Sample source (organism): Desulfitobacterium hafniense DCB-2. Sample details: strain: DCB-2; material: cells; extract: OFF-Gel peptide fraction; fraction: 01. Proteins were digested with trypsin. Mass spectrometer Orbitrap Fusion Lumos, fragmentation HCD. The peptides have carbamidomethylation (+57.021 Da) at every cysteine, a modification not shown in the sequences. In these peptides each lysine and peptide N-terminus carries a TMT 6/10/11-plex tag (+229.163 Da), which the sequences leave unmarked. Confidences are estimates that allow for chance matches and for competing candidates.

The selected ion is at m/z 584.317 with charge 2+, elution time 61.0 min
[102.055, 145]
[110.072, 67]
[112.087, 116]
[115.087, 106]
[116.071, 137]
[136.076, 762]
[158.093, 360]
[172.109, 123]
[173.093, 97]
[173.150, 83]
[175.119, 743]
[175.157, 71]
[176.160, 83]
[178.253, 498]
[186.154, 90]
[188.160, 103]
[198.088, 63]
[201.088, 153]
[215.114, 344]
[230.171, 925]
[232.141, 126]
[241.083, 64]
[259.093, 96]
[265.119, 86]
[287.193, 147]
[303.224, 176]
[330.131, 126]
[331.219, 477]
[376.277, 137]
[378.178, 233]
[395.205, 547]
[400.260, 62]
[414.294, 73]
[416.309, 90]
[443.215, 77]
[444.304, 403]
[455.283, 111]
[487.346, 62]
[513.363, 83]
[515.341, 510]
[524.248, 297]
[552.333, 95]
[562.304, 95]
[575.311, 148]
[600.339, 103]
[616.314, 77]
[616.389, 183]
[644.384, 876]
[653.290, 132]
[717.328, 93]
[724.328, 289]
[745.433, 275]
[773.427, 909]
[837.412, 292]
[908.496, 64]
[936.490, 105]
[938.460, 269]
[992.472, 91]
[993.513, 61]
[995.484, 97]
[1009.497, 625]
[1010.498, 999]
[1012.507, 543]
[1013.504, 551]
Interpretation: TIAEEYGR, probability 99%
PTMs: only the fixed ones; Theoretical neutral mass: 1166.6134 Da; Backbone bonds with an ion: 7 of 7; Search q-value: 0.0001; Source protein: cysteine desulfurase (Dhaf_3910, B8FSD7); Location: 369-376; Taxon: Desulfitobacterium hafniense; Neutral mass: 1166.619 Da; Order taken from the database: none
Fragment annotation: 230.171 intact tag | 773.427 b5 | 644.384 b4 | 136.076 immonium Y | 175.119 y1 | 395.205 y3 | 515.341 b3 | 331.219 b1 | 444.304 b2 | 158.093 y1-NH3 | 215.114 y2-NH3 | 524.248 y4 | 837.412 y7 | 724.328 y6 | 745.433 a5 | 378.178 y3-NH3 | 616.389 a4 | 303.224 a1 | 201.088 internal-AE | 575.311 p-H2O²⁺ | 102.055 immonium E | 653.290 y5 | 330.131 internal-AEE | 232.141 y2 | 112.087 immonium R-NH3 | 936.490 b6 | 173.093 internal-AE-CO | 259.093 internal-EE | 416.309 a2 | 443.215 internal-IAEE | 241.083 internal-EE-H2O | 908.496 a6 | 487.346 a3 | 993.513 b7